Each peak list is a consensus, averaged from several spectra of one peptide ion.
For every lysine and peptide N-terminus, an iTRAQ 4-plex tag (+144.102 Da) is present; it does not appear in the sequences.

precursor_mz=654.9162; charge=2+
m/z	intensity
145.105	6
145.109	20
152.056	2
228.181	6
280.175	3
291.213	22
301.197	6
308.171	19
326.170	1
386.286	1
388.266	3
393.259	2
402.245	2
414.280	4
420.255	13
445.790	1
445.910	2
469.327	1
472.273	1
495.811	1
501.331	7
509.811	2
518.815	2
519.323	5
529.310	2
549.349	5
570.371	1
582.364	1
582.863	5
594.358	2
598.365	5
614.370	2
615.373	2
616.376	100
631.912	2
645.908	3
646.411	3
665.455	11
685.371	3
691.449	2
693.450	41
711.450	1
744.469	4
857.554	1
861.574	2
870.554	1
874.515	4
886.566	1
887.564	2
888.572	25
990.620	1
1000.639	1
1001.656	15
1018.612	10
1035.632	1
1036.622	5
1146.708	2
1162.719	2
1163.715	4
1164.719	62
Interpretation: YIKPVEK
Match confidence: 0.99
Elemental formula: C54[13C]9H105N12[15N]3O14
Cleavages seen: 6 of 6
Residues whose order the peaks leave open: none
Fragment assignments: y1 291.21; y2 420.26; y3 519.32; y4 616.38; y5 888.57; y6 1001.66; y6(2+) 501.33; b1 308.17; b3 693.45; b6 1018.61; b6(2+) 509.81; y2-H2O 402.25; y4-H2O 598.37; y5-H2O 870.55; a1 280.18; a2 393.26; a3 665.46; a6 990.62; precursor-H2O(2+) 645.91; PVE internal 326.17; IK internal 386.29; KPV internal 469.33; intact tag 145.11; precursor-H2O(2+)+i 646.41

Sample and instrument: The sample was sourced from Plasmodium falciparum. Fragmentation type: HCD.